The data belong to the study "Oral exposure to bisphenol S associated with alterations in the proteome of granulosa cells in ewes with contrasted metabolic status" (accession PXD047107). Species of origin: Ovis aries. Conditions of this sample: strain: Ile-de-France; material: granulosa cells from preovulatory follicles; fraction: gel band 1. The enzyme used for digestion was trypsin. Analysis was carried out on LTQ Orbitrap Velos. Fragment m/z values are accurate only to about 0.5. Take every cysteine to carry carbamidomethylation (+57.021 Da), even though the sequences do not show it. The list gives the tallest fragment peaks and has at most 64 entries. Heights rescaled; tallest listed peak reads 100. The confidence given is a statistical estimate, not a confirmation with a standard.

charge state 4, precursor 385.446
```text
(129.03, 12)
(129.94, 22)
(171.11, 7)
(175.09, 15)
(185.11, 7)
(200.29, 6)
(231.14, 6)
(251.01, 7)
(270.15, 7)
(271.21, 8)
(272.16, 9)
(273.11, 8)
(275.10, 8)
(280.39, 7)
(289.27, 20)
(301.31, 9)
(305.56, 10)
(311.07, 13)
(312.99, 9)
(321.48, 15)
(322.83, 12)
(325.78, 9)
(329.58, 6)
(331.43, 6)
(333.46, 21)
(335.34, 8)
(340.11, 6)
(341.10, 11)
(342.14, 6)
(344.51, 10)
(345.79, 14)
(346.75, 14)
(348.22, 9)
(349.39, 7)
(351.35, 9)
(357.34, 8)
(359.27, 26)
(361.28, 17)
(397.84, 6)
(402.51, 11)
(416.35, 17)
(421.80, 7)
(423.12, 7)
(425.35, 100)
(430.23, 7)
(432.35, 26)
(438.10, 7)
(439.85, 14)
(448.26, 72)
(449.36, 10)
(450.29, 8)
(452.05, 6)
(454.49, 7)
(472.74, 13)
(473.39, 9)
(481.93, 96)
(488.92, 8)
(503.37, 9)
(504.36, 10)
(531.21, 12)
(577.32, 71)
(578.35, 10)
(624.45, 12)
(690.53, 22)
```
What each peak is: 175.09 y1, 425.35 y7++, 481.93 y8++, 301.31 b3, 577.32 b5, 345.79 b6++, 402.51 b7++, 448.26 y4 or b4, 578.35 b5 isotope
Putative peptide: KGDFELLCKDGTR
Est. probability: 99%
Modifications: only the fixed ones; Calculated mass: 1537.7559 Da; Observed mass: 1537.755 Da; Order not fixed by the main ion series: K1-D3, F4-E5, C8-T12